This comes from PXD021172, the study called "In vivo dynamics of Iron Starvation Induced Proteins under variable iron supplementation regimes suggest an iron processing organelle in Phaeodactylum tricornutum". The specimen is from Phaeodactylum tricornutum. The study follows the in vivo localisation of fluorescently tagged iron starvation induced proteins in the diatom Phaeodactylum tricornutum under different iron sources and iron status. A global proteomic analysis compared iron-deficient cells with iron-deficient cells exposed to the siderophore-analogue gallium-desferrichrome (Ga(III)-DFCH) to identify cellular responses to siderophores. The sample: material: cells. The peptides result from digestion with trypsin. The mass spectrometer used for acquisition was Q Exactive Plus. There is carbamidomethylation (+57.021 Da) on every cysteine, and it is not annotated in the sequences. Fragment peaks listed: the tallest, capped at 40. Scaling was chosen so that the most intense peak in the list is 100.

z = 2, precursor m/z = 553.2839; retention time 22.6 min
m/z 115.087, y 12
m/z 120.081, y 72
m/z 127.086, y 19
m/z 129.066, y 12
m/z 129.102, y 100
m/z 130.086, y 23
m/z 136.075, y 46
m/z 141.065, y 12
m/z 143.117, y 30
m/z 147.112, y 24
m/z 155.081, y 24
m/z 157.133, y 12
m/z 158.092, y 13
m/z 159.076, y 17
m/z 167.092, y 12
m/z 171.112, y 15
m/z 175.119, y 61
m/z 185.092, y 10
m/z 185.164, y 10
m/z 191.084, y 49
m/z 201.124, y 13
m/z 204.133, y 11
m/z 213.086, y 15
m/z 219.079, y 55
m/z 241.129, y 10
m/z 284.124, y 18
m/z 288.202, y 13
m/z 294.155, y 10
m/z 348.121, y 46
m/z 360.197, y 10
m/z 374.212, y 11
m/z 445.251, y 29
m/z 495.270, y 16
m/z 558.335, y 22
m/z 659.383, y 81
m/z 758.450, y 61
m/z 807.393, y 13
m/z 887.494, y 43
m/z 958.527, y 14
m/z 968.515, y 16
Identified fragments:
- 155.081: b2-CH4SO
- 158.092: y1-NH3
- 175.119: y1
- 191.084: a2
- 201.124: internal VT
- 219.079: b2
- 284.124: b3-CH4SO
- 348.121: b3
- 374.212: y3
- 445.251: y4
- 558.335: y5
- 659.383: y6
- 758.450: y7
- 887.494: y8
- 958.527: y9
Proposed peptides: {"M[Oxidation]AEVTIAAQR": "highly likely, 90%"}
Modifications: oxidation on M1
Molecular formula: C45H80N14O16S
Theoretical neutral mass: 1104.5597 Da
Mass error: -5.9 ppm
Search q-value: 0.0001
Protein match: Coatomer subunit beta (COPbeta, B7FZV8)
Location: 618-627
Protein's organism: Phaeodactylum tricornutum
Order not fixed by the main ion series: A8-Q9